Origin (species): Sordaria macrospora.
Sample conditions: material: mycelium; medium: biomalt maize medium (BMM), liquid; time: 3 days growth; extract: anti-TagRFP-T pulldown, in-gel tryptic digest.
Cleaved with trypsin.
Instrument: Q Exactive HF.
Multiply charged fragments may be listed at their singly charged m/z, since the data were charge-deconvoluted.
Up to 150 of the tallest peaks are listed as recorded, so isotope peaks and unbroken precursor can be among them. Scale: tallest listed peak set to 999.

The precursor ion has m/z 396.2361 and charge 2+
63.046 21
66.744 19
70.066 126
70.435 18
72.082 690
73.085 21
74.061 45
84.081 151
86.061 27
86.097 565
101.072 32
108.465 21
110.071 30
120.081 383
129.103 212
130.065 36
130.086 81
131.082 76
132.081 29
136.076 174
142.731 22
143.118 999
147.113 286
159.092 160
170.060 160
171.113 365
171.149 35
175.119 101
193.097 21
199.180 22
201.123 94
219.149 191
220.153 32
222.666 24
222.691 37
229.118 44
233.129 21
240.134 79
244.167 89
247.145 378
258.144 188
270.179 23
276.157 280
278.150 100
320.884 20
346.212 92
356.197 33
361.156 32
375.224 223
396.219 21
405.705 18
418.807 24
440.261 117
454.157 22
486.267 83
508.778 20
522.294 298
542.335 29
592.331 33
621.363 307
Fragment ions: Imm-V at 72.082 | Imm-V 13C at 73.085 | Imm-K-17 at 84.081 | Imm-F at 120.081 | y1-18 at 129.103 | y1-17 at 130.086 | a2 at 143.118 | y1 at 147.113 | b2 at 171.113 | internal VE-28 at 201.123 | internal VF-28 at 219.149 | internal VF-28 13C at 220.153 | internal VE at 229.118 | internal VF at 247.145 | y2-18 at 258.144 | b3 at 270.179 | y2 at 276.157 | internal VVF at 346.212 | y3 at 375.224 | y4 at 522.294 | y5 at 621.363
Best candidate: AVVFVEK - secure, 99%
Modifications: none
Calculated monoisotopic mass: 790.4589 Da
Error: -1.6 ppm
Matched intensity: 68%
Cleavages seen: 5 of 6
Protein match: Uncharacterized protein (SMACR_06085, A0A8S8ZPP3)
Position in protein: 459-465